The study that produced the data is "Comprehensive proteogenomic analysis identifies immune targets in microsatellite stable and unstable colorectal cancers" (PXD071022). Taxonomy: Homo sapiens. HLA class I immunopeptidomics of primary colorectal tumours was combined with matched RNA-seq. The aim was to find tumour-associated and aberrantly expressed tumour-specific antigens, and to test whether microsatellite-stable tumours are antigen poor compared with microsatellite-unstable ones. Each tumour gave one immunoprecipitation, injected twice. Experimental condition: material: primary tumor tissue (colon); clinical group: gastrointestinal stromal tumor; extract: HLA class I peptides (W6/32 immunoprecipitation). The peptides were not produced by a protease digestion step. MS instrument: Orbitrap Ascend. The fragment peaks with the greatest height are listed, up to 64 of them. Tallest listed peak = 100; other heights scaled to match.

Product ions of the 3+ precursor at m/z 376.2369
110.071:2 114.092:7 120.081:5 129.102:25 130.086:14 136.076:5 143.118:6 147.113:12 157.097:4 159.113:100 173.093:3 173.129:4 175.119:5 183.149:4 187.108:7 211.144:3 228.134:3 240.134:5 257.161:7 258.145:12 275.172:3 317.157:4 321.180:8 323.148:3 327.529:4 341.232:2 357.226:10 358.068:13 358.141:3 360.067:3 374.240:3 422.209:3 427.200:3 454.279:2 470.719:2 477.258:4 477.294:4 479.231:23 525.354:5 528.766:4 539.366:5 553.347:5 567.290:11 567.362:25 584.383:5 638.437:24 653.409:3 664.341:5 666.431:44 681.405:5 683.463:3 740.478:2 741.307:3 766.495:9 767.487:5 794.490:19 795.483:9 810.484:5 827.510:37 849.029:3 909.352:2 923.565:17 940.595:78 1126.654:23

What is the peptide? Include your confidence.
SVISRPIVQK
Confidence in the match: confident

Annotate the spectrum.
147.11 (y_1 +K); 275.17 (y_2 +Q); 374.24 (y_3 +V); 584.38 (y_5 +PI); 740.48 (y_6 +R); 827.51 (y_7 +S); 940.60 (y_8 +I); 187.11 (b_2 +SV); 129.10 (y_1-H2O); 130.09 (y_1-NH3); 257.16 (y_2-H2O); 258.15 (y_2-NH3); 810.48 (y_7-NH3); 923.57 (y_8-NH3); 159.11 (a_2); 183.15 (internal PI-CO); 211.14 (internal PI); 228.13 (internal VQ); 357.23 (internal ISR); 454.28 (internal ISRP)

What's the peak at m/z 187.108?
The peak at m/z 187.108 is b_2: the first 2 residues (SV), charge 1+.